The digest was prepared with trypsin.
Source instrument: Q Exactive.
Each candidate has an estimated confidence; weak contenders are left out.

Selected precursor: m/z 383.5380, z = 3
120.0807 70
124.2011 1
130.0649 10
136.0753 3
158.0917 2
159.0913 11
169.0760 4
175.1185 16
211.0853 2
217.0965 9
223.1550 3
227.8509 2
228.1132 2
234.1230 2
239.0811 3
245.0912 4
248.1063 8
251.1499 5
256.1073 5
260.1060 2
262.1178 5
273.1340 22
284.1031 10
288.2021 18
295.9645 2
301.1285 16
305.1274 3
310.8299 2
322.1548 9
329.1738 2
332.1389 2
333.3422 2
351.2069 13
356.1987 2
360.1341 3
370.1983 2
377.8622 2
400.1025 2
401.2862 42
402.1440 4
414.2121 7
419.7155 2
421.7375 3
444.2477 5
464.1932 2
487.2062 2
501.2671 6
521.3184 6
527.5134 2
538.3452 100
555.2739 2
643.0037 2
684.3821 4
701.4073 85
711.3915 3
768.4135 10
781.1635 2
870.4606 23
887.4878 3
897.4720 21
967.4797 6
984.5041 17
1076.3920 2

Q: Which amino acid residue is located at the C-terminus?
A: Arginine, R.

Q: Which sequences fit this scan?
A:
- FNWYHILR, high

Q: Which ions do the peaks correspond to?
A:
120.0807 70 immonium F
124.2011 1 ?
130.0649 10 ?
136.0753 3 immonium Y
158.0917 2 y1-NH3
159.0913 11 immonium W
169.0760 4 ?
175.1185 16 y1
211.0853 2 ?
217.0965 9 ?
223.1550 3 int(HI-CO)
227.8509 2 ?
228.1132 2 ?
234.1230 2 a2
239.0811 3 ?
245.0912 4 b2-NH3
248.1063 8 ?
251.1499 5 int(HI)
256.1073 5 ?
260.1060 2 ?
262.1178 5 b2
273.1340 22 int(NW-CO)
284.1031 10 ?
288.2021 18 y2
295.9645 2 ?
301.1285 16 int(NW)
305.1274 3 ?
310.8299 2 ?
322.1548 9 ?
329.1738 2 ?
332.1389 2 ?
333.3422 2 ?
351.2069 13 y5²⁺
356.1987 2 ?
360.1341 3 ?
370.1983 2 ?
377.8622 2 prec-NH3³⁺
400.1025 2 ?
401.2862 42 y3
402.1440 4 ?
414.2121 7 int(YHI)
419.7155 2 ?
421.7375 3 ?
444.2477 5 y6²⁺
464.1932 2 int(NWY)
487.2062 2 int(WYH)
501.2671 6 y7²⁺
521.3184 6 y4-NH3
527.5134 2 ?
538.3452 100 y4
555.2739 2 ?
643.0037 2 ?
684.3821 4 y5-NH3
701.4073 85 y5
711.3915 3 ?
768.4135 10 ?
781.1635 2 ?
870.4606 23 y6-NH3
887.4878 3 y6
897.4720 21 ?
967.4797 6 ?
984.5041 17 y7-NH3
1076.3920 2 ?

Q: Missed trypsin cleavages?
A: No.